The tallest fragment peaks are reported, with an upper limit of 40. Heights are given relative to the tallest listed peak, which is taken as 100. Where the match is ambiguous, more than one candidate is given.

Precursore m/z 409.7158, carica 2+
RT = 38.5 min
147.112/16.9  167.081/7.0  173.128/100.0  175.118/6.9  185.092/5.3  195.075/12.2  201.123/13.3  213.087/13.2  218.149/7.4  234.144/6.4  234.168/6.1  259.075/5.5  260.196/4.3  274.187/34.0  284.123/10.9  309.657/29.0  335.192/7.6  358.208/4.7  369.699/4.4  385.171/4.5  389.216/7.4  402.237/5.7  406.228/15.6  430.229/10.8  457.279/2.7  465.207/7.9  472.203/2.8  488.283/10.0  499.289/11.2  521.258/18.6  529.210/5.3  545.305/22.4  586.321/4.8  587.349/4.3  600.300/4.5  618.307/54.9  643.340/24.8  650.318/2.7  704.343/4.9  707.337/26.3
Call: SIPDATSK (0.99)
Bonds covered: 6 of 7
Protein match: Transporter (B9G79_10050, A0A1Z3N8T7)
Protein's organism: Bdellovibrio bacteriovorus
Precursor neutral mass: 817.417 Da
Explained peaks: y1 = 147.112, a2 = 173.128, internal-PD-CO = 185.092, b2 = 201.123, internal-PD = 213.087, y2 = 234.144, internal-PDA = 284.123, y6++ = 309.657, y3 = 335.192, internal-PDAT = 385.171, y4 = 406.228, internal-PDATS = 472.203, y5 = 521.258, y6-H2O = 600.300, y6 = 618.307

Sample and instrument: Recorded for this sample: organism: Bdellovibrio bacteriovorus; material: cells; extract: whole cell extract; method: Q Exactive, HCD, 120 min gradient. Peptides were produced with trypsin as the protease. The method of fragmentation was HCD.